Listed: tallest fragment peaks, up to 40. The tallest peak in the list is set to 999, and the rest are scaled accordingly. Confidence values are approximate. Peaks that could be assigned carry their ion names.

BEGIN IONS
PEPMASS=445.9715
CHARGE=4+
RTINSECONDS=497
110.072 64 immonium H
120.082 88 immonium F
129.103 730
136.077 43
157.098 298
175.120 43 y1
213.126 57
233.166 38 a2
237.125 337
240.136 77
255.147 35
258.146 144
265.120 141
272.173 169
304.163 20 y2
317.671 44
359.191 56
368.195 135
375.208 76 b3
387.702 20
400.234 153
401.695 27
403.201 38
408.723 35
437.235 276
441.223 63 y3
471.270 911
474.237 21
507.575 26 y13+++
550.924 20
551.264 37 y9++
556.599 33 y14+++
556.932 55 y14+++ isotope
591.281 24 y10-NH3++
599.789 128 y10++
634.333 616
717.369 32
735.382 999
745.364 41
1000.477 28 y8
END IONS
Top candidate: LFNAHPTGEMNKHER [90%]
Mods: none | Theoretical neutral mass: 1779.8475 Da | Mass error: +5.3 ppm | Bond coverage: 9 of 14 | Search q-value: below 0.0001 | Taxon: Acididesulfobacillus acetoxydans | Observed mass: 1779.857 Da
Further peaks fit a co-eluting peptide: GVTYAQPR [z=2] - b2 157.098, b3 258.146, y2 272.173, y3 400.234, y4 471.270, y5 634.333, y6 735.382

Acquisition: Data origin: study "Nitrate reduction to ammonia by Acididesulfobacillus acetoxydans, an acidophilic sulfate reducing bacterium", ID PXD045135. The sample under study is from Acididesulfobacillus acetoxydans. Sample details: strain: DSM 29876; material: cells; medium: anoxic basal medium with glycerol and yeast extract; time: mid-exponential phase; treatment: nitrate as electron acceptor (20 mM nitrate). Digestion enzyme: trypsin. Fragmentation: HCD; instrument: Orbitrap Exploris 480.